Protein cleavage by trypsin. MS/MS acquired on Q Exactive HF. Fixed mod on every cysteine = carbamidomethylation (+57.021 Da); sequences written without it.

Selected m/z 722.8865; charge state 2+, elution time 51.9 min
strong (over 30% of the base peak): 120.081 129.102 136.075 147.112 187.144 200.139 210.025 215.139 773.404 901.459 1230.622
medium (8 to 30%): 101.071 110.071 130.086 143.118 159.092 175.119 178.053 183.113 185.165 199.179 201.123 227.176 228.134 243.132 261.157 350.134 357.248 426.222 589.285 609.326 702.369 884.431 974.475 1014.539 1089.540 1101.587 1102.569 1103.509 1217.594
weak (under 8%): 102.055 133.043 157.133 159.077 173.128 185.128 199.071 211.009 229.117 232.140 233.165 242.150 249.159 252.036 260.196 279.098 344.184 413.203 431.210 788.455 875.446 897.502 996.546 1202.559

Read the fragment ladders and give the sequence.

The precursor has m/z 722.8865 and charge 2+, which gives a neutral mass of 1443.758 Da.

With water plus a proton (19.018) as the starting point, the y ladder from the C-terminus reads:
y1 175.119: +156.101 = R
y2 232.140: +57.021 = G
y4 426.222: +194.082 = a gap that may be G + H (this step gives no order)
y5 589.285: +163.063 = Y
y6 702.369: +113.084 = L/I
y7 773.404: +71.035 = A
y8 901.459: +128.055 = Q
y9 1014.539: +113.080 = L/I
y10 1101.587: +87.048 = S
y11 1230.622: +129.035 = E
MH+ - last y ion: 214.14 = a gap that may be L/I + T (this step gives no order)

We read the b series from the N-terminus, starting from a proton (1.007):
b2 215.139: +214.132 = a gap that may be L/I + T (this step gives no order)
b3 344.184: +129.045 = E
b4 431.210: +87.026 = S

What the steps support is [gap 214.132]ESLQALY[gap 194.082]GR; they leave the rest open. Each L may be isoleucine.

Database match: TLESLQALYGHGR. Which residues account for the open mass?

Gap 214.132 -> TL (214.132)
Gap 194.082 -> GH (194.080)
The whole peptide comes to 1443.747 Da, against 1443.758 measured.

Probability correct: 0.90
Peak assignments:
101.07: imm(Q)
102.06: imm(E)
110.07: imm(H)
136.08: imm(Y)
157.13: internal-AL-28
173.13: internal-SL-28
175.12: y1
183.11: internal-SL-18
185.13: internal-AL
187.14: a2
201.12: internal-SL
215.14: b2
232.14: y2
242.15: internal-LQ
243.13: internal-LE
344.18: b3
413.20: b4-18
426.22: y4
431.21: b4
589.29: y5
702.37: y6
773.40: y7
884.43: y8-17
901.46: y8
1014.54: y9
1101.59: y10
1230.62: y11